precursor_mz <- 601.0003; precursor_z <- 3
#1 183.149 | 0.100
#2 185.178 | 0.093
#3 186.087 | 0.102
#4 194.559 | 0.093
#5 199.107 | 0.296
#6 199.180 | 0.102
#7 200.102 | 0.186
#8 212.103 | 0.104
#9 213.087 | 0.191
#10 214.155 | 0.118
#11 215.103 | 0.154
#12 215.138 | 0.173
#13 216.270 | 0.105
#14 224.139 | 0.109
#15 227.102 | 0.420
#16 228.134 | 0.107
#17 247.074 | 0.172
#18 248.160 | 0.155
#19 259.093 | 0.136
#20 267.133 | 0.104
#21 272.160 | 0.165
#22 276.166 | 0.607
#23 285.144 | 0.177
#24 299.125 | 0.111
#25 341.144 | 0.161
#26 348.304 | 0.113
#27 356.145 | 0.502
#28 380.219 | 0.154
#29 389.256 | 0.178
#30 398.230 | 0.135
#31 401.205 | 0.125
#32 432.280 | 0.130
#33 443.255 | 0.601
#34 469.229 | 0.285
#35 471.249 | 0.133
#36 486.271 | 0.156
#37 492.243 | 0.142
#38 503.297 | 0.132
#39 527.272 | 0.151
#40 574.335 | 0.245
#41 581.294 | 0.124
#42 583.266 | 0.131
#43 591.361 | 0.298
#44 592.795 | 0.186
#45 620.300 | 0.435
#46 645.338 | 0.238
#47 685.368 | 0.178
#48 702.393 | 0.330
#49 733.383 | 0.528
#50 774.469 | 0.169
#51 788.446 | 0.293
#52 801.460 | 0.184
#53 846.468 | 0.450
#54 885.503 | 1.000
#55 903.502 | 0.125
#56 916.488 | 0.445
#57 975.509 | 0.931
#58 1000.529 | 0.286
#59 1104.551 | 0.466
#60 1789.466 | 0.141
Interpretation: KLFNAQVDPDQIALTK - very high
Modifications: none
Molecular formula: C81H133N21O25
Bond coverage: 9 of 15
Observed mass: 1799.979 Da
Fragment matches:
#1 183.149 | 0.100 [?]
#2 185.178 | 0.093 [?]
#3 186.087 | 0.102 [?]
#4 194.559 | 0.093 [?]
#5 199.107 | 0.296 [?]
#6 199.180 | 0.102 [?]
#7 200.102 | 0.186 [?]
#8 212.103 | 0.104 [?]
#9 213.087 | 0.191 [?]
#10 214.155 | 0.118 [?]
#11 215.103 | 0.154 [?]
#12 215.138 | 0.173 [?]
#13 216.270 | 0.105 [?]
#14 224.139 | 0.109 [?]
#15 227.102 | 0.420 [?]
#16 228.134 | 0.107 [?]
#17 247.074 | 0.172 [?]
#18 248.160 | 0.155 [y2+]
#19 259.093 | 0.136 [?]
#20 267.133 | 0.104 [?]
#21 272.160 | 0.165 [?]
#22 276.166 | 0.607 [?]
#23 285.144 | 0.177 [?]
#24 299.125 | 0.111 [?]
#25 341.144 | 0.161 [internal-PDQ]
#26 348.304 | 0.113 [?]
#27 356.145 | 0.502 [?]
#28 380.219 | 0.154 [?]
#29 389.256 | 0.178 [b3+]
#30 398.230 | 0.135 [?]
#31 401.205 | 0.125 [?]
#32 432.280 | 0.130 [y4+]
#33 443.255 | 0.601 [y8++]
#34 469.229 | 0.285 [?]
#35 471.249 | 0.133 [?]
#36 486.271 | 0.156 [b4-NH3+]
#37 492.243 | 0.142 [?]
#38 503.297 | 0.132 [b4+]
#39 527.272 | 0.151 [?]
#40 574.335 | 0.245 [b5+]
#41 581.294 | 0.124 [?]
#42 583.266 | 0.131 [?]
#43 591.361 | 0.298 [?]
#44 592.795 | 0.186 [?]
#45 620.300 | 0.435 [b11-NH3++]
#46 645.338 | 0.238 [?]
#47 685.368 | 0.178 [?]
#48 702.393 | 0.330 [b6+]
#49 733.383 | 0.528 [?]
#50 774.469 | 0.169 [?]
#51 788.446 | 0.293 [y7+]
#52 801.460 | 0.184 [b7+]
#53 846.468 | 0.450 [?]
#54 885.503 | 1.000 [y8+]
#55 903.502 | 0.125 [?]
#56 916.488 | 0.445 [b8+]
#57 975.509 | 0.931 [?]
#58 1000.529 | 0.286 [y9+]
#59 1104.551 | 0.466 [?]
#60 1789.466 | 0.141 [?]

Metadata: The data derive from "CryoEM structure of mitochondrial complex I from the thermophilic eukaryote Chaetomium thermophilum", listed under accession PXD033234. This one is from Thermochaetoides thermophila. Sample details: material: purified mitochondrial complex I. The digesting enzyme was trypsin. Note that the data were acquired on Orbitrap Fusion Lumos with HCD fragmentation.